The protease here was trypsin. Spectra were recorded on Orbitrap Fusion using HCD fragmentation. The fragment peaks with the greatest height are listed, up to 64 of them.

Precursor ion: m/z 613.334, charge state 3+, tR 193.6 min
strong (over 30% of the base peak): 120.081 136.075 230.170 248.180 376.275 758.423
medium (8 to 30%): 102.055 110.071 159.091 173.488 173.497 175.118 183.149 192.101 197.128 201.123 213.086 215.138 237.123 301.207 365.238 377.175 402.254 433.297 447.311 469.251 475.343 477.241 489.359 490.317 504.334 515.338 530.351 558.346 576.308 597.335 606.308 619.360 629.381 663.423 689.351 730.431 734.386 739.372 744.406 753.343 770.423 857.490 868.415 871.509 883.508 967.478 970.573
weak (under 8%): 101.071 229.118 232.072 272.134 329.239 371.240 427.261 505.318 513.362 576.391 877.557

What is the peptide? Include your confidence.
[TMT6plex]-ATLNELVEYVSTNR 99%

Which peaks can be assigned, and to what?
102.055 immonium E | 136.075 immonium Y | 175.118 y1 | 230.170 cleaved tag | 272.134 y2-NH3 | 301.207 b1 | 402.254 b2 | 477.241 y4 | 515.338 b3 | 576.308 y5 | 629.381 b4 | 730.431 a5 | 739.372 y6 | 758.423 b5 | 868.415 y7 | 871.509 b6 | 967.478 y8 | 970.573 b7